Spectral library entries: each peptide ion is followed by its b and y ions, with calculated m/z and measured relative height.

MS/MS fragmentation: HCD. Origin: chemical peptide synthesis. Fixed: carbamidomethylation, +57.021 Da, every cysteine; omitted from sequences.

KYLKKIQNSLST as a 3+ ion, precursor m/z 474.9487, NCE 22
120.066  43 (y1), 207.098  27 (y2), 292.166  2 (b2), 405.250  2 (b3)
508.816  1 (b8^2), 533.345  2 (b4), 552.332  6 (b9^2), 608.874  86 (b10^2)
647.872  3 (y11^2), 652.390  100 (b11^2)

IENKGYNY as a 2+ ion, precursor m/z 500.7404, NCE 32
182.081  71 (y1), 243.134  70 (b2), 296.124  21 (y2), 353.182  2 (b6^2)
357.177  10 (b3), 379.677  2 (y6^2), 410.203  3 (b7^2), 459.187  1 (y3)
485.272  9 (b4), 516.209  3 (y4), 542.293  9 (b5), 644.304  32 (y5)
705.357  23 (b6), 758.347  100 (y6), 819.400  18 (b7), 887.389  80 (y7)

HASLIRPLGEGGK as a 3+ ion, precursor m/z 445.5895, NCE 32
147.113  24 (y1), 204.134  16 (y2), 209.103  77 (b2), 261.156  32 (y3)
296.135  5 (b3), 329.182  4 (y7^2), 339.706  12 (b6^2), 390.198  2 (y4)
407.233  2 (y8^2), 409.219  9 (b4), 444.774  2 (b8^2), 447.220  11 (y5)
463.775  6 (y9^2), 473.285  7 (b9^2), 520.317  11 (y10^2), 522.303  4 (b5)
537.806  16 (b10^2), 560.304  3 (y6), 563.833  79 (y11^2), 566.317  12 (b11^2)
594.828  21 (b12^2), 599.351  100 (y12^2), 657.357  21 (y7), 678.405  2 (b6)
775.457  2 (b7), 813.458  7 (y8), 926.542  7 (y9), 1039.626  2 (y10)

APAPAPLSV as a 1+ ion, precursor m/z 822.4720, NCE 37
169.097  100 (b2), 205.118  19 (y2), 240.134  53 (b3), 318.202  10 (y3)
337.187  54 (b4), 408.224  20 (b5), 415.255  81 (y4), 486.292  9 (y5)
505.277  2 (b6), 583.345  12 (y6), 618.361  1 (b7), 654.382  2 (y7)
751.435  1 (y8)

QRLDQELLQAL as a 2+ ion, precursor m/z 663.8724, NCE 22
132.102  11 (y1), 203.139  23 (y2), 285.167  2 (b2), 331.198  22 (y3)
385.693  2 (b6^2), 442.235  17 (b7^2), 444.282  10 (y4), 498.777  26 (b8^2)
513.278  2 (b4), 557.366  3 (y5), 562.807  95 (b9^2), 598.325  100 (b10^2)
641.337  3 (b5), 770.379  10 (b6), 883.463  40 (b7), 996.547  59 (b8)
1124.606  30 (b9), 1195.643  4 (b10)

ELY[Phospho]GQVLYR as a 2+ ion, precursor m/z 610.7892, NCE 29
175.119  22 (y1), 243.134  8 (b2), 338.182  59 (y2), 451.266  100 (y3)
486.164  2 (b3), 489.726  2 (y7^2), 546.268  12 (y8^2), 550.335  53 (y4)
678.393  16 (y5), 735.415  59 (y6), 978.444  60 (y7)

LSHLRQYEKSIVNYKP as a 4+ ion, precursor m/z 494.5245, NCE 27
116.071  95 (y1), 201.123  15 (b2), 244.166  5 (y2), 310.674  10 (y5^2)
338.182  10 (b3), 407.229  5 (y3), 452.586  5 (b11^3), 508.944  15 (y12^3)
514.270  5 (b8^2), 521.272  40 (y4), 546.638  20 (y13^3), 578.317  25 (b9^2)
592.325  55 (y14^3), 620.340  25 (y5), 620.676  15 (b15^3), 621.336  100 (y15^3)
621.833  20 (b10^2), 678.375  10 (b11^2), 684.862  5 (y11^2), 727.909  10 (b12^2)
762.912  5 (y12^2), 784.931  15 (b13^2), 866.462  25 (b14^2), 1027.532  10 (b8)

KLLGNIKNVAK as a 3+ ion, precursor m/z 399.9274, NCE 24
147.113  18 (y1), 218.150  6 (y2), 242.186  3 (b2), 280.182  2 (y5^2)
317.218  2 (y3), 336.724  3 (y6^2), 355.270  2 (b3), 393.745  3 (y7^2)
422.256  17 (y8^2), 431.261  15 (y4), 441.282  3 (b8^2), 478.798  72 (y9^2)
490.816  7 (b9^2), 526.335  14 (b5), 535.340  100 (y10^2), 559.356  12 (y5)
639.419  6 (b6), 672.440  2 (y6), 767.514  2 (b7), 786.483  1 (y7)
843.505  9 (y8)

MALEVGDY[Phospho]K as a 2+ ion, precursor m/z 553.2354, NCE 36
147.113  10 (y1), 203.085  66 (b2), 316.169  19 (b3), 390.142  100 (y2)
445.212  6 (b4), 505.169  20 (y3), 562.191  81 (y4), 661.259  69 (y5)
790.302  19 (y6), 903.386  21 (y7), 974.423  11 (y8)

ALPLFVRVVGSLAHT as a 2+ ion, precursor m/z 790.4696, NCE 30
185.128  7 (b2), 257.124  56 (y2), 282.181  6 (b3), 328.162  15 (y3)
395.265  2 (b4), 441.246  3 (y4), 528.278  3 (y5), 542.334  2 (b5)
570.350  9 (b11^2), 585.299  11 (y6), 593.341  2 (y11^2), 626.892  1 (b12^2)
641.402  2 (b6), 662.411  2 (b13^2), 684.367  3 (y7), 698.409  100 (y13^2)
730.940  29 (b14^2), 754.951  4 (y14^2), 783.436  2 (y8), 797.503  3 (b7)
896.572  3 (b8), 939.537  4 (y9), 995.640  11 (b9), 1038.605  5 (y10)
1052.661  4 (b10), 1139.693  16 (b11), 1185.674  5 (y11), 1252.778  14 (b12)
1298.758  3 (y12), 1323.815  67 (b13), 1395.811  10 (y13)

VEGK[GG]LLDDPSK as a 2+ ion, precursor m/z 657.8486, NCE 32
147.113  13 (y1), 229.118  28 (b2), 234.145  14 (y2), 331.198  100 (y3)
446.225  27 (y4), 515.282  9 (y8^2), 528.278  12 (b4), 543.793  11 (y9^2)
561.251  30 (y5), 641.362  14 (b5), 674.336  52 (y6), 754.446  7 (b6)
787.420  79 (y7), 984.500  14 (b8), 1029.557  14 (y8), 1086.579  70 (y9)
1215.622  10 (y10)